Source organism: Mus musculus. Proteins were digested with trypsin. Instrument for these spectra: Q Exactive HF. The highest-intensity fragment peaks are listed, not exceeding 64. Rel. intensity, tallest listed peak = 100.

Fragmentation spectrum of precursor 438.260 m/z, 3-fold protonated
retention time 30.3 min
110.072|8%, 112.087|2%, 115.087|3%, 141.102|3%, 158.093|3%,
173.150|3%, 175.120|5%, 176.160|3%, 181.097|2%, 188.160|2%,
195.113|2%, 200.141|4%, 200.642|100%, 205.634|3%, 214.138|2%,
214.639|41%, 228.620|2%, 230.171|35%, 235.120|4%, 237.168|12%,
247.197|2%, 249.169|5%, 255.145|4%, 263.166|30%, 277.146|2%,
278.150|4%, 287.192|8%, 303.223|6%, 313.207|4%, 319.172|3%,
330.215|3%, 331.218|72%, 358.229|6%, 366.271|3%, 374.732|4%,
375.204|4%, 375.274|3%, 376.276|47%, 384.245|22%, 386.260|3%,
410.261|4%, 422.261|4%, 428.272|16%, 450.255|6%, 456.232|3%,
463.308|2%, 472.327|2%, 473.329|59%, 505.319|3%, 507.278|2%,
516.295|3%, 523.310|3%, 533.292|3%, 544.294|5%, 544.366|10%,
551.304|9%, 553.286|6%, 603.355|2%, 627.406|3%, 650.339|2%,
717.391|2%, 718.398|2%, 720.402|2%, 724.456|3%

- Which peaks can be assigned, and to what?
  y1 (376.276), y2 (473.329), y2^2 (237.168), y3 (544.366), b1 (331.218), b2 (428.272), y4-64 (627.406), y5-64 (724.456), b2-18 (410.261), a1 (303.223), cleaved tag (230.171)

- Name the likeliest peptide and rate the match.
  (+229.16)-TPPPM(+15.99)APK(+229.16), 90%

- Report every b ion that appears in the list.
  b1 and b2.